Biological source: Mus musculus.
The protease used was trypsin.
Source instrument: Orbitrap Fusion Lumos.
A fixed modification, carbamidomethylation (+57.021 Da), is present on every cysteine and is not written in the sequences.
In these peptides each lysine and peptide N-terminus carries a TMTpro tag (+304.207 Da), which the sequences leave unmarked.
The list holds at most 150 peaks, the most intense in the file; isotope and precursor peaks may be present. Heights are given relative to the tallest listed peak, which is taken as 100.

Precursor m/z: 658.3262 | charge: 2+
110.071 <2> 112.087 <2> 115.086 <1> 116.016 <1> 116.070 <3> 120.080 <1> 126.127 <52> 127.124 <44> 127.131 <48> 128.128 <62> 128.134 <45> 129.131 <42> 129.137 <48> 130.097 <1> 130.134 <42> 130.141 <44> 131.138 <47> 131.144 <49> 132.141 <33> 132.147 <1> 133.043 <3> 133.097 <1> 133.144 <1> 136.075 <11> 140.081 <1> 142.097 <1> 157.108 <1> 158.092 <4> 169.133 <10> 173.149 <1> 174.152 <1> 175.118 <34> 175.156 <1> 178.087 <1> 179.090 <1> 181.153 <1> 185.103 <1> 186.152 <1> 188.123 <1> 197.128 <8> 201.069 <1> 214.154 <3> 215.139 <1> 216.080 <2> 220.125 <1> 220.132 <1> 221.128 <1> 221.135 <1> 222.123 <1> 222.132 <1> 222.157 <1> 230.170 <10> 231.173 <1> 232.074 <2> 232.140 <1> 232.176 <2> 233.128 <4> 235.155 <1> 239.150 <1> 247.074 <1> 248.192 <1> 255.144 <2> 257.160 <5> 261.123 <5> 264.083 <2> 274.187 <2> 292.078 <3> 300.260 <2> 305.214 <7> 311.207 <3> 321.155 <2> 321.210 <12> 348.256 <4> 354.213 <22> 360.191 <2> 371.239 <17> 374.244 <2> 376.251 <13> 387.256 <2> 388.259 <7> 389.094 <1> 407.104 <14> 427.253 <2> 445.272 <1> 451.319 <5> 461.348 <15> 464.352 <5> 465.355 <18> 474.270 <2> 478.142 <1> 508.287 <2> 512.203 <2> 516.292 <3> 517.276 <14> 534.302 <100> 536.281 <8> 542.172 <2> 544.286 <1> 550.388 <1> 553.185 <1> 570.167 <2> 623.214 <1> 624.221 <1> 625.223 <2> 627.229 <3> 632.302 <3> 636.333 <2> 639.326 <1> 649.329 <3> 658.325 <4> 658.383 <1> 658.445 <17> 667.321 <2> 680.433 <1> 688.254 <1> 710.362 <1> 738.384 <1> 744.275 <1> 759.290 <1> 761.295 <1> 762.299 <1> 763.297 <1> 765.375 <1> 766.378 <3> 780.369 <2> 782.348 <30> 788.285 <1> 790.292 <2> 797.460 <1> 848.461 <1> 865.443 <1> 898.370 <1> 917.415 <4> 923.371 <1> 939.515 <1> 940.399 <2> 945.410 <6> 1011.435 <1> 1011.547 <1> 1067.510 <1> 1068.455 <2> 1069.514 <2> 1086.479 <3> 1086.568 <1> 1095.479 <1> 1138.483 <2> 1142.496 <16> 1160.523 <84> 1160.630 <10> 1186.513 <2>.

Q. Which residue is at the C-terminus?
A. It is arginine (R).

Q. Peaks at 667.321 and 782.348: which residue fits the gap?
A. The two peaks differ by 115.027; this matches aspartate (D), residue mass 115.027.

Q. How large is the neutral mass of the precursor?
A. From (m/z − 1.00728) × 2 we get 1314.638 Da.

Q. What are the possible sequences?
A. {"ACMDYPVR": 0.99}

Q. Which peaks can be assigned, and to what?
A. 175.118 (y1), 274.187 (y2), 371.239 (y3), 534.302 (y4), 649.329 (y5), 780.369 (y6), 940.399 (y7), 376.251 (b1), 536.281 (b2), 667.321 (b3), 782.348 (b4), 945.410 (b5), 157.108 (y1-H2O), 158.092 (y1-NH3), 257.160 (y2-NH3), 354.213 (y3-NH3), 516.292 (y4-H2O), 517.276 (y4-NH3), 632.302 (y5-NH3), 923.371 (y7-NH3), 348.256 (a1), 508.287 (a2), 639.326 (a3), 917.415 (a5), 658.325 (precursor++), 169.133 (int(PV-CO)), 197.128 (int(PV)), 233.128 (int(YP-CO)), 247.074 (int(MD)), 261.123 (int(YP)), 264.083 (int(CM-CO)), 292.078 (int(CM)), 360.191 (int(YPV)), 407.104 (int(CMD)), 570.167 (int(CMDY)), 112.087 (immonium R-NH3), 133.043 (immonium C(cam)), 136.075 (immonium Y), 305.214 (cleaved tag), 126.127 (reporter), 127.124 (reporter), 127.131 (reporter), 128.128 (reporter), 128.134 (reporter), 129.131 (reporter), 129.137 (reporter), 130.134 (reporter), 130.141 (reporter), 131.138 (reporter), 131.144 (reporter), 132.141 (reporter), 132.147 (reporter), 133.144 (reporter)

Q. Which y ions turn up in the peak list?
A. y1, y2, y3, y4, y5, y6 and y7.